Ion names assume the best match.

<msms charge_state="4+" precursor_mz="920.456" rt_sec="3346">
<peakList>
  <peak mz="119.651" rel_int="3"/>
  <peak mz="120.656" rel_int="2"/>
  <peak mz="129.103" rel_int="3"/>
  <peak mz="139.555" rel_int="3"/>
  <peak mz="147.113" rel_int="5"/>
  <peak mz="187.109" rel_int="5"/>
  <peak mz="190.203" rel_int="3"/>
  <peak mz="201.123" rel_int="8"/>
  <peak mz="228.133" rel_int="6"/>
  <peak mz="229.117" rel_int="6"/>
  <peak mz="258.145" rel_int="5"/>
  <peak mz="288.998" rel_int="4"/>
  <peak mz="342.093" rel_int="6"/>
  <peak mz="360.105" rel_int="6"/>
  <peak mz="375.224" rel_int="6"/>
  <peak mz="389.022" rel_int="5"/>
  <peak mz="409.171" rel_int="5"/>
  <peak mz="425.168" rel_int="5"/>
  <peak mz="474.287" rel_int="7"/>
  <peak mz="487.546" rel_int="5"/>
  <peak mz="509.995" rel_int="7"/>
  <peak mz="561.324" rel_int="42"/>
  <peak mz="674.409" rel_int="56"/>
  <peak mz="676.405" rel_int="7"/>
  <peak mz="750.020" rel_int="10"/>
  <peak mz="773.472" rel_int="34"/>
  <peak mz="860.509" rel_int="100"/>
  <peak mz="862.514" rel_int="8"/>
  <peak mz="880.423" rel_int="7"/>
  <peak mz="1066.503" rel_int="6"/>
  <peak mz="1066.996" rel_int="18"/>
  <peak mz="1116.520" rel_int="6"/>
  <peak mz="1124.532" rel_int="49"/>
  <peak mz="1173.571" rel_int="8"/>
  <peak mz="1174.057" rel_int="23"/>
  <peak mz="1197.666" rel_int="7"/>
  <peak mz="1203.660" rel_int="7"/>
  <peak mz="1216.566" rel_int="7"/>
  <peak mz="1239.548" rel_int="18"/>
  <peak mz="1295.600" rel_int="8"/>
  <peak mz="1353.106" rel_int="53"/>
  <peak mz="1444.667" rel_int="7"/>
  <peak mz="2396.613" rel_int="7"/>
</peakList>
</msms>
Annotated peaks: y1-18 (129.10), y1 (147.11), int. SV (187.11), int. IS (201.12), b2 (228.13), int. DI (229.12), y2-18 (258.15), int. EDD-18 (342.09), int. EDD (360.11), y3 (375.22), y4 (474.29), y5 (561.32), y6 (674.41), y7 (773.47), y8 (860.51), b18^2 (1066.50), b18^2+i (1067.00), b20^2 (1173.57), y11 (1203.66), b22^2 (1295.60), b23^2 (1353.11), b25-17^2 (1444.67)
Rank 1: INEEIEKFDISDNADRLEDVEDDISVISVVEK as its M+1 isotope, probability 85%
Source protein: PR domain zinc finger protein 1 (PRDM1, O75626)
Residues: 726-757
Measured neutral mass: 3677.795 Da (M+1 peak)
Residues the ladder does not order: I1-N2, E3-E18, D19-V20, V30-E31

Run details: This one is from Homo sapiens. The digesting enzyme was trypsin. Precursors were fragmented using HCD.